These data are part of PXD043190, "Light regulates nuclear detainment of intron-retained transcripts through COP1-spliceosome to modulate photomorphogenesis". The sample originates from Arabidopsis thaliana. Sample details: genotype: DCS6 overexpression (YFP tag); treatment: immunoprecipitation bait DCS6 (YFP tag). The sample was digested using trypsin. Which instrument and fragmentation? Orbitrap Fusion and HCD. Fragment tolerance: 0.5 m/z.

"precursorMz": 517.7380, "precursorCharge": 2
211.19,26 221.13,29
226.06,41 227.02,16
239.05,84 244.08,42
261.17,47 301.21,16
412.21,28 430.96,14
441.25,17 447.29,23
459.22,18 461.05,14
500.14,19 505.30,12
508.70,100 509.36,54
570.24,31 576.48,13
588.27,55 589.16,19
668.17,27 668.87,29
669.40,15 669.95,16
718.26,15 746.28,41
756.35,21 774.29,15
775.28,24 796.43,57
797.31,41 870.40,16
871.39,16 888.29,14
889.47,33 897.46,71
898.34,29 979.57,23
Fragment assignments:
- 261.17: y2+
- 447.29: y3+
- 796.43: y6+
- 897.46: y7+
- 239.05: b2+
- 459.22: b4+
- 588.27: b5+
- 774.29: b6+
- 888.29: b7+
- 221.13: b2-H2O+
- 441.25: b4-H2O+
- 570.24: b5-H2O+
- 756.35: b6-H2O+
- 870.40: b7-H2O+
- 871.39: b7-NH3+
- 211.19: a2+
- 508.70: p-H2O++
- 589.16: b5+ M+1
- 898.34: y7+ M+1
Candidate: HTGYEWNK
Estimated probability: 0.99
Modified residues: none; Elemental formula: C47H63N13O14; Mass error: -0.3 ppm; Matched intensity: 56%; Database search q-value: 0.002; Termini: one end was not made by the enzyme; Residues whose order the peaks leave open: G3-Y4